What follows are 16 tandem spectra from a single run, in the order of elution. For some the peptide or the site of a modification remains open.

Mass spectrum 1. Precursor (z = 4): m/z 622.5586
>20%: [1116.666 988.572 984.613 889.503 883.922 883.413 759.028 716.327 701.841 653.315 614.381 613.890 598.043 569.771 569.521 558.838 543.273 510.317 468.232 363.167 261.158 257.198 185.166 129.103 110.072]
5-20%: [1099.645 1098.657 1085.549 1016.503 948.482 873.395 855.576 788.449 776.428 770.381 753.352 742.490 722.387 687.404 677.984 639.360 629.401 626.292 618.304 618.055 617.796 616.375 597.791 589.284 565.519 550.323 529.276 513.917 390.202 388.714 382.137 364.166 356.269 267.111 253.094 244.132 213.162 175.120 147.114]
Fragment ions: 175.12: y_1 +R; 510.32: y_4 +HVV; 639.36: y_5 +E; 776.43: y_6 +H; 388.71: y_6++; 617.80: y_10++; 653.32: y_11++ +A; 701.84: y_12++ +P; 468.23: y_12+++; 770.38: y_13++ +H; 513.92: y_13+++; 883.41: y_15++ +PE; 589.28: y_15+++; 677.98: y_17+++ +HE; 716.33: y_18+++ +D; 759.03: y_19+++ +K; 569.52: y_19++++; 597.79: y_20++++ +L; 213.16: b_2 +VL; 722.39: b_6; 948.48: b_8 +PE; 1085.55: b_9 +H; 543.27: b_9++; 1016.50: y_8-H2O; 185.17: a_2; 618.06: parent-H2O++++; 618.30: parent-NH3++++; 364.17: internal HEP; 382.14: internal DHE; 110.07: imm. H; 569.77: y_19++++ isotope; 598.04: y_20++++ isotope; 883.92: y_15++ isotope
ID: VLKDHEPEHPAAEEEHEHVVR
Certainty: high
Further peaks fit a co-eluting peptide: KKVTTALLENK, 2+, precursor 622.89. Ions: 147.11: y_1; 257.20: b_2; 261.16: y_2; 356.27: b_3; 390.20: y_3; 629.40: b_6; 687.40: y_6; 742.49: b_7; 855.58: b_8; 889.50: y_8; 984.61: b_9; 988.57: y_9; 1098.66: b_10; 1116.67: y_10

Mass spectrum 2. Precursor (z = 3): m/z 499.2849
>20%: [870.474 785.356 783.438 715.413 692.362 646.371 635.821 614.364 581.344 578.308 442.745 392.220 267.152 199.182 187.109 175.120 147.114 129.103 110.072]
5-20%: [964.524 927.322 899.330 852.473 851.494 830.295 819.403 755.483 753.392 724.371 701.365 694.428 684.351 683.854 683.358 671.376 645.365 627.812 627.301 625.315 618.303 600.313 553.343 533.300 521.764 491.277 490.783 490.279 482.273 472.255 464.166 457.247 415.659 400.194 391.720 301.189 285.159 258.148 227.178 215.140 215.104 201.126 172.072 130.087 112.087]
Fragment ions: 147.11: y_1 +K; 301.19: y_3 +PG; 472.26: y_5 +GN; 600.31: y_7 +GA; 701.37: y_8 +T; 482.27: b_4; 581.34: b_5 +V; 694.43: b_6 +I; 129.10: y_1-H2O; 130.09: y_1-NH3; 187.11: y_2-NH3; 683.36: y_8-H2O; 112.09: imm. R-NH3
ID: ERVPVITTGAGNPGK
Certainty: fairly high

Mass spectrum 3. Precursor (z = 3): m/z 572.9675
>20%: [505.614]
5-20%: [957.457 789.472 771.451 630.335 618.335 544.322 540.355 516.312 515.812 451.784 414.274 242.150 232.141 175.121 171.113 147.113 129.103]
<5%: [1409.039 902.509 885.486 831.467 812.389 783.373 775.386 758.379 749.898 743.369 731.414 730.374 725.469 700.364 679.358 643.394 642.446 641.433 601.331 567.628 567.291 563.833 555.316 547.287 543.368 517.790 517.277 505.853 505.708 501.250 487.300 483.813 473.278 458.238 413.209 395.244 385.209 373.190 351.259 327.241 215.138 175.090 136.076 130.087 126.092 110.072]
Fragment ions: 175.12: y_1 +R; 232.14: y_2 +G; 517.28: y_4 +RE; 630.34: y_11++; 505.61: y_13+++ +VR; 458.24: b_4; 812.39: b_8; 743.37: b_13++; 775.39: y_6-NH3; 567.29: parent-NH3+++; 567.63: parent-NH3+++ isotope
ID: SDVRPEGALQFREGR
Certainty: fairly high

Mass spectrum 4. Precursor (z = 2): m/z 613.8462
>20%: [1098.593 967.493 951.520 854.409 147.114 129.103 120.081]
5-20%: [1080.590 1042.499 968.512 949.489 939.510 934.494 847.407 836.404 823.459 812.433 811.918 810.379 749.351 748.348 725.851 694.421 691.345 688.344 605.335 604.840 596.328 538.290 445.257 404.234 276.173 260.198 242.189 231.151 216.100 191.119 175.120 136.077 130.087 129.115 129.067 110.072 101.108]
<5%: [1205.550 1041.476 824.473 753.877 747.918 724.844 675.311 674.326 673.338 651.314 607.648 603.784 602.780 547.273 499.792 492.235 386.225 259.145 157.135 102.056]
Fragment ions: 147.11: y_1 +K; 260.20: y_2 +I; 694.42: y_6; 823.46: y_7 +E; 951.52: y_8 +Q; 1098.59: y_9 +F; 276.17: b_2 +KF; 404.23: b_3 +Q; 691.35: b_6 +EGT; 854.41: b_7 +Y; 967.49: b_8 +L; 1080.59: b_9 +I; 129.10: y_1-H2O; 130.09: y_1-NH3; 242.19: y_2-H2O; 934.49: y_8-NH3; 259.15: b_2-NH3; 386.23: b_3-H2O; 673.34: b_6-H2O; 674.33: b_6-NH3; 836.40: b_7-H2O; 949.49: b_8-H2O; 101.11: a_1; 604.84: parent-H2O++; 605.34: parent-NH3++; 102.06: imm. E; 120.08: imm. F; 136.08: imm. Y
ID: KFQEGTYLIK
Certainty: high

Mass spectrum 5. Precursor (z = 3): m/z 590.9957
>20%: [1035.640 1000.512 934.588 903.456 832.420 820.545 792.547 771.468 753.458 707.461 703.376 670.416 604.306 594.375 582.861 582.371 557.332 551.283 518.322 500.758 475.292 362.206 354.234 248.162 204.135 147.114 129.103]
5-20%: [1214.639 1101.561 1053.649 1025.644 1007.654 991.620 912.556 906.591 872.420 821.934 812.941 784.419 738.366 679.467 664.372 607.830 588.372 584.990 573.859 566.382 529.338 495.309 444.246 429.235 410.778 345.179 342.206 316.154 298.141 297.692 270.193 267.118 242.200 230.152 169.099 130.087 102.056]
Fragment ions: 147.11: y_1 +K; 204.14: y_2 +G; 604.31: y_5 +ERD; 703.38: y_6 +V; 832.42: y_7 +E; 903.46: y_8 +A; 1000.51: y_9 +P; 500.76: y_9++; 1101.56: y_10 +T; 551.28: y_10++; 1214.64: y_11 +L; 607.83: y_11++; 664.37: y_12++ +I; 821.93: y_15++ +SDL; 444.25: b_4; 557.33: b_5 +I; 670.42: b_6 +L; 771.47: b_7 +T; 784.42: b_14++; 812.94: b_15++ +G; 129.10: y_1-H2O; 130.09: y_1-NH3; 753.46: b_7-H2O; 529.34: a_5; 584.99: parent-H2O+++; 298.14: internal PAE; 316.15: internal SDL; 342.21: internal DLI; 429.24: internal SDLI; 102.06: imm. E
ID: KSDLILTPAEVERDGK
Certainty: high
Further peaks fit a co-eluting peptide: RLPQVLLNTK, 2+, precursor 591.37. Ions: 248.16: y_2; 270.19: b_2; 362.21: y_3; 475.29: y_4; 495.31: b_4; 588.37: y_5; 594.38: b_5; 707.46: b_6; 820.55: b_7; 912.56: y_8; 934.59: b_8; 1025.64: y_9; 1035.64: b_9

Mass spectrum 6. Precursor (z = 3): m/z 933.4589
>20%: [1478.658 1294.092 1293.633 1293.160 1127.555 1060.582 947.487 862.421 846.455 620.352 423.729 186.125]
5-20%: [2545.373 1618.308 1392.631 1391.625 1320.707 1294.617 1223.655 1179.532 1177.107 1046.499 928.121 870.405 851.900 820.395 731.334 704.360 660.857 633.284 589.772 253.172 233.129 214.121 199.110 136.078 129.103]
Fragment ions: 620.35: y_5; 846.46: y_7 +PE; 423.73: y_7++; 947.49: y_8 +T; 1060.58: y_9 +L; 1223.66: y_10 +Y; 1320.71: y_11 +P; 660.86: y_11++; 704.36: y_12++ +S; 862.42: y_22+++; 214.12: b_2 +NV; 1046.50: b_9; 1391.63: b_12 +ETD; 1478.66: b_13 +S; 129.10: y_1-H2O; 186.13: a_2; 199.11: internal TP; 136.08: imm. Y; 1392.63: b_12 isotope
ID: NVPSDRFMVETDSPYLTPEPYRGK
Certainty: fairly high

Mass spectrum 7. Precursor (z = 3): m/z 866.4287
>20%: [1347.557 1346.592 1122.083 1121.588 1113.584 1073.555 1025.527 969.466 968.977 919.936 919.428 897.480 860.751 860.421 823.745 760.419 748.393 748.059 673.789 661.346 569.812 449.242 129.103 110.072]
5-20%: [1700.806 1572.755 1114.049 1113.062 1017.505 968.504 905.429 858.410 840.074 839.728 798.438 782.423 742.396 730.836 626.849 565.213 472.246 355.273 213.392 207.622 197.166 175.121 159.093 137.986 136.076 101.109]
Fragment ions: 175.12: y_1 +R; 661.35: y_7; 760.42: y_8 +V; 897.48: y_9 +H; 449.24: y_9++; 1025.53: y_10 +Q; 569.81: y_11++ +L; 1113.06: y_21++; 1346.59: b_12; 673.79: b_12++; 1572.76: b_14 +IL; 1700.81: b_15 +Q; 919.43: b_16++ +H; 968.98: b_17++ +V; 1121.59: y_11-NH3; 860.42: parent-H2O+++; 860.75: parent-NH3+++; 110.07: imm. H; 159.09: imm. W; 919.94: b_16++ isotope
ID: EGWAETNRDTGEILQHVGAFGGPR
Certainty: fairly high

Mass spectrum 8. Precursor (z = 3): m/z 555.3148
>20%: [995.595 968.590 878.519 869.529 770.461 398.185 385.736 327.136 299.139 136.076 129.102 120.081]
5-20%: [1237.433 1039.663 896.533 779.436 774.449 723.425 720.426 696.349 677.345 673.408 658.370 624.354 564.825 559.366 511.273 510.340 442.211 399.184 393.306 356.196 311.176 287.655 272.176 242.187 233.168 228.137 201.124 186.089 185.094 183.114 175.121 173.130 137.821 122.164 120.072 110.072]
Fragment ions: 510.34: y_4; 673.41: y_5 +Y; 770.46: y_6 +P; 385.74: y_6++; 869.53: y_7 +V; 968.59: y_8 +V; 327.14: b_2 +YY; 696.35: b_6; 129.10: y_1-H2O; 242.19: y_2-H2O; 299.14: a_2; 186.09: internal NA; 228.14: internal LN; 356.20: internal NAAV; 398.19: internal PYH; 511.27: internal PYHI; 624.35: internal PYHIL; 110.07: imm. H; 136.08: imm. Y
ID: YYLNAAVVPYHILK
Certainty: fairly high

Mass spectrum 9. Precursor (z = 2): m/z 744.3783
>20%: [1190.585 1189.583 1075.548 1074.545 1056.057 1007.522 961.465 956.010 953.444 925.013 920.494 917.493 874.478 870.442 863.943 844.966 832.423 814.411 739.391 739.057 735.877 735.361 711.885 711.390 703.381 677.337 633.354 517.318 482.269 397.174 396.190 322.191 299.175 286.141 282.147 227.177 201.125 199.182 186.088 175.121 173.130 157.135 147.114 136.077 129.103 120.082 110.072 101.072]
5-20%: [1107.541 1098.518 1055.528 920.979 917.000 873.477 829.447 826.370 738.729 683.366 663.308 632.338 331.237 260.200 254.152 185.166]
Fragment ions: 147.11: y_1 +K; 260.20: y_2 +L; 331.24: y_3 +A; 517.32: y_4 +W; 632.34: y_5 +D; 703.38: y_6 +A; 832.42: y_7 +E; 961.47: y_8 +E; 1074.55: y_9 +I; 1189.58: y_10 +D; 186.09: b_2 +QG; 299.18: b_3 +L; 129.10: y_1-H2O; 814.41: y_7-H2O; 282.15: b_3-NH3; 396.19: b_4-H2O; 397.17: b_4-NH3; 953.44: b_9-H2O; 101.07: a_1; 735.36: parent-H2O++; 735.88: parent-NH3++; 286.14: internal GLD; 1075.55: y_9 isotope
ID: QGLDIEEADWALK
Certainty: high

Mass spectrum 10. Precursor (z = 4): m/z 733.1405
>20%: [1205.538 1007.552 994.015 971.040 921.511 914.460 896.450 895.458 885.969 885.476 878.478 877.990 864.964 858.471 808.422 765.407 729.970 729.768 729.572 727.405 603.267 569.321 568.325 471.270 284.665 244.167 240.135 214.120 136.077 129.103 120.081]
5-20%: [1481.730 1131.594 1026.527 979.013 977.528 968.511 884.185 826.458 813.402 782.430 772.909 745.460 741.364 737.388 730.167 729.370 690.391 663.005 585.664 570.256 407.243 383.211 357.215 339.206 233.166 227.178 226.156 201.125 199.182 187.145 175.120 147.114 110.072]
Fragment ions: 175.12: y_1 +R; 471.27: y_4 +PQA; 568.33: y_5 +P; 284.67: y_5++; 727.41: y_13++; 858.47: y_15++ +YV; 968.51: y_17++ +GY; 227.18: b_2 +LL; 808.42: b_16-NH3++; 199.18: a_2; 120.08: imm. F; 136.08: imm. Y
ID: LLLGGEAGAPDGYYVRPTIFGDVPPQAR
Certainty: fairly high

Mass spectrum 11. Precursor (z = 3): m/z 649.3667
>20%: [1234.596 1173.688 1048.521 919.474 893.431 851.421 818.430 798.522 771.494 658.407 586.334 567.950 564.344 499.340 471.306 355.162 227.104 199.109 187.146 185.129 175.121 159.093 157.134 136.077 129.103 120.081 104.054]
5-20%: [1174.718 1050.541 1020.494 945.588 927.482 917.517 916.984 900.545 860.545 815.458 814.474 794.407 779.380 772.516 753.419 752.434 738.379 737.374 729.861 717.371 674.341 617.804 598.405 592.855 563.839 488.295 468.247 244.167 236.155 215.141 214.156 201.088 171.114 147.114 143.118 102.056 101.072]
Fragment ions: 175.12: y_1 +R; 499.34: y_4 +PVK; 598.41: y_5 +V; 798.52: y_7 +SL; 945.59: y_8 +F; 1173.69: y_10 +DL; 752.43: y_14++; 916.98: y_17++ +AEE; 185.13: b_2 +IA; 157.13: a_2; 102.06: imm. E; 120.08: imm. F
ID: IAEEGSSVDLFSLVPVKR
Certainty: fairly high
Further peaks fit a co-eluting peptide: YKGLGEMNPEQLWETTMDPAKR, 4+, precursor 649.32. Ions: 471.31: y_4; 586.33: y_5; 717.37: y_6; 779.38: b_7; 919.47: y_8; 1234.60: y_10

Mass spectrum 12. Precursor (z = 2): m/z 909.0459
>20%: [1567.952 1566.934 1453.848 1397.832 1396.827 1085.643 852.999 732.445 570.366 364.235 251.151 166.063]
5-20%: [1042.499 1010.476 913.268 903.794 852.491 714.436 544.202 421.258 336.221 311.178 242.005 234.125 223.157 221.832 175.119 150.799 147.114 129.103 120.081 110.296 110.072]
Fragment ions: 147.11: y_1 +K; 570.37: y_5; 1085.64: y_10; 1396.83: y_13 +PTL; 1453.85: y_14 +G; 1566.93: y_15 +L; 251.15: b_2 +IH; 364.24: b_3 +L; 421.26: b_4 +G; 732.45: b_7 +PTL; 129.10: y_1-H2O; 714.44: b_7-H2O; 223.16: a_2; 110.07: imm. H; 120.08: imm. F; 1397.83: y_13 isotope
ID: IHLGPTLPAFLSPNVLK
Certainty: fairly high

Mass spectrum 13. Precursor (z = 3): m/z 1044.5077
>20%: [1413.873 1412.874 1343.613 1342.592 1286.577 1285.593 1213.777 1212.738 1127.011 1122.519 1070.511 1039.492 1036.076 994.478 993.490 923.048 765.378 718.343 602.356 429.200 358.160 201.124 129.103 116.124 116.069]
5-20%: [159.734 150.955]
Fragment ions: 765.38: y_7; 993.49: y_9 +PM; 1122.52: y_10 +E; 1285.59: y_11 +Y; 1342.59: y_12 +G; 358.16: b_3 +DIE; 429.20: b_4 +A; 1343.61: y_23-NH3++; 1286.58: b_11-NH3; 201.12: a_2
ID: DIEAVDRFNDKMIELGYEPMGEFGISR
Certainty: fairly high

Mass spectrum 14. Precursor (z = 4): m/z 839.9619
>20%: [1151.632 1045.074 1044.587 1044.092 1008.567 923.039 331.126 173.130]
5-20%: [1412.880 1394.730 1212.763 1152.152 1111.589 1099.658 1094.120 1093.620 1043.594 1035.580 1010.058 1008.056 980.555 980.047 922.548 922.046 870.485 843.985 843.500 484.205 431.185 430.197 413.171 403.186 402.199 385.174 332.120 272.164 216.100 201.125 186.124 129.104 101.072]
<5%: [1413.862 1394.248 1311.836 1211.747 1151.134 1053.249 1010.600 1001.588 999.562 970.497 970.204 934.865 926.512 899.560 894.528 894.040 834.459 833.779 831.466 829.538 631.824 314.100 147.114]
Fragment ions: 147.11: y_1 +K; 831.47: y_7; 1001.59: y_9 +GL; 1394.25: y_26++; 201.13: b_2 +TV; 272.16: b_3 +A; 926.51: b_10; 129.10: y_1-H2O; 186.12: y_2-H2O; 834.46: y_15-H2O++; 173.13: a_2; 101.07: imm. Q
ID: TVAIGKPGMAPLGDYTVESLQNLGLWEKIAGK
Certainty: low

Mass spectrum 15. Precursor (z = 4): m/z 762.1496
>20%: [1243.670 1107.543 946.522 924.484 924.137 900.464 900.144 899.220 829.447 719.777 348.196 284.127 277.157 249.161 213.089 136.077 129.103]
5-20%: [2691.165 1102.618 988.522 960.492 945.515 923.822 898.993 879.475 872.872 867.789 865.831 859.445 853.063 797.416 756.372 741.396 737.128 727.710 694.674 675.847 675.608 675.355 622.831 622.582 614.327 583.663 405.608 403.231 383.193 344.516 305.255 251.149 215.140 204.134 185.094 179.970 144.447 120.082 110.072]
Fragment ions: 204.13: y_2 +GK; 403.23: y_4 +AQ; 960.49: y_9; 1107.54: y_10 +F; 1243.67: y_23++; 829.45: y_23+++; 867.79: y_24+++ +D; 900.14: y_25+++ +P; 675.36: y_25++++; 923.82: y_26+++ +A; 277.16: b_2 +LY; 348.20: b_3 +A; 129.10: y_1-H2O; 249.16: a_2; 185.09: internal PD-CO; 213.09: internal PD; 284.13: internal APD; 120.08: imm. F; 136.08: imm. Y; 675.61: y_25++++ isotope
ID: LYAPDPADVEWAKGVVKVFEEEGIAQGK
Certainty: fairly high

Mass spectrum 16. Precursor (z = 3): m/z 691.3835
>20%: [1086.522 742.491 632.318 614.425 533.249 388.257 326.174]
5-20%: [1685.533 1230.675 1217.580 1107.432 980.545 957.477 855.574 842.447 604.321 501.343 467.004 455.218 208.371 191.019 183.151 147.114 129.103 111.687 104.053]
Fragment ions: 147.11: y_1 +K; 388.26: y_4 +GLA; 501.34: y_5 +L; 614.43: y_6 +L; 742.49: y_7 +Q; 855.57: y_8 +I; 1230.68: y_11 +DEM; 533.25: b_4; 632.32: b_5 +V; 842.45: b_7 +PI; 957.48: b_8 +D; 1086.52: b_9 +E; 1217.58: b_10 +M; 129.10: y_1-H2O; 604.32: a_5; 326.17: internal PID; 455.22: internal PIDE; 104.05: imm. M
ID: RNDFVPIDEMIQLLGLAK
Certainty: high

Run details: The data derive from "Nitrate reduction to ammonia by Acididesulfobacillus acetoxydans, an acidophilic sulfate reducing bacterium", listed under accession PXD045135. Taxon: Acididesulfobacillus acetoxydans. Recorded for this sample: strain: DSM 29876; material: cells; medium: anoxic basal medium with glycerol and yeast extract; time: mid-exponential phase; treatment: nitrate as electron acceptor (20 mM nitrate). Proteolysis was carried out with trypsin. Acquired on Orbitrap Exploris 480 with HCD.